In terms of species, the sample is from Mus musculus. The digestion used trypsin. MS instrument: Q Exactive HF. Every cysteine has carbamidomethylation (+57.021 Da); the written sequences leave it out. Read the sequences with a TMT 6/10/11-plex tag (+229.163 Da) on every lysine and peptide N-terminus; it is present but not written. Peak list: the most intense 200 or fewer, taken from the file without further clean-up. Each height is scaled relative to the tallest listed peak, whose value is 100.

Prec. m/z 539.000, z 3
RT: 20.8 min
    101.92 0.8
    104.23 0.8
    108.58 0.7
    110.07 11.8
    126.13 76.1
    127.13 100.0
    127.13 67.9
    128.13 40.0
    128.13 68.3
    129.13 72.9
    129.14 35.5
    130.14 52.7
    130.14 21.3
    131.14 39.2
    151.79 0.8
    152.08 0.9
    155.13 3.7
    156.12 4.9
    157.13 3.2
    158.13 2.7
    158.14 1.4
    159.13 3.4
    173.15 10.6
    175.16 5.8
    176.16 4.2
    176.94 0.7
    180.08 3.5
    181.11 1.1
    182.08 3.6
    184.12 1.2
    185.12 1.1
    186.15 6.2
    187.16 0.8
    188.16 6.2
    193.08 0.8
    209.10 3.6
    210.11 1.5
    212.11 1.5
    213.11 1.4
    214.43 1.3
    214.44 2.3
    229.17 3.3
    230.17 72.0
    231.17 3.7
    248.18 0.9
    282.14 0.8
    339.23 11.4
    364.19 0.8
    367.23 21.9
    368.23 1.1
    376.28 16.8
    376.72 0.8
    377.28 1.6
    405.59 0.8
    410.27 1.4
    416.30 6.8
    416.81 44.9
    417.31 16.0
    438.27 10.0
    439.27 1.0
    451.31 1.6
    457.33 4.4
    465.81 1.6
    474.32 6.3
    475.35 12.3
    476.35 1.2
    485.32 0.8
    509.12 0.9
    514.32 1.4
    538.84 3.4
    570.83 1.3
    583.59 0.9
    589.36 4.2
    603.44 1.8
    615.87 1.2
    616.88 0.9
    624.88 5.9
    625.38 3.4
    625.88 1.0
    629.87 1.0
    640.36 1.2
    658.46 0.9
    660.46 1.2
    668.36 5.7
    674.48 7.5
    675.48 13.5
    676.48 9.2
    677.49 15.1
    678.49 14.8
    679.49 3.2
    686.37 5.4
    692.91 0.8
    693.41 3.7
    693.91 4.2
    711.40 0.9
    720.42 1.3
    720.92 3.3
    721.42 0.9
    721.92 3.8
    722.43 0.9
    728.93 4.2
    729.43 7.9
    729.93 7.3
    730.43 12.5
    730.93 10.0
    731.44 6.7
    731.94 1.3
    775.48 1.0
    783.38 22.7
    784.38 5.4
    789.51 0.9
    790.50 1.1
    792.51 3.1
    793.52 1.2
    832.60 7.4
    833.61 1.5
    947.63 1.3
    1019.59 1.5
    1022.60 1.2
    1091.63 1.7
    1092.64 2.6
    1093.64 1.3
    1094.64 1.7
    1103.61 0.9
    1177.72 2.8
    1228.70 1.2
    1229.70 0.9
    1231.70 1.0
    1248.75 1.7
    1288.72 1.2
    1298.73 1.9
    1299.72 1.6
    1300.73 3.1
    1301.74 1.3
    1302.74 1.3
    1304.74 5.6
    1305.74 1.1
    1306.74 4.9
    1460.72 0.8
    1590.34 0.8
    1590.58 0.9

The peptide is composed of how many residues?
Peptide length = 7 residues.

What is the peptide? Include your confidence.
- HCQQKVK [85%]

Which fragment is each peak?
110.07: imm(H)
126.13: reporter
127.13: reporter
127.13: reporter
128.13: reporter
128.13: reporter
129.13: reporter
129.14: reporter
130.14: reporter
130.14: reporter
131.14: reporter
184.12: b(1)²⁺
230.17: intact tag
231.17: intact tag M+1
339.23: a(1)
367.23: b(1)
368.23: b(1) M+1
376.28: y(1)
377.28: y(1) M+1
416.81: y(3)²⁺
417.31: y(3)²⁺ M+1
457.33: y(2)-H2O
475.35: y(2)
476.35: y(2) M+1
570.83: b(5)²⁺
624.88: y(6)²⁺
625.38: y(6)²⁺ M+1
625.88: y(6)²⁺ M+2
783.38: b(4)
784.38: b(4) M+1
832.60: y(3)
833.61: y(3) M+1
1248.75: y(6)

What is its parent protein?
Coiled-coil domain-containing protein 30 (Ccdc30, Q8BVF4), residues 256 to 262.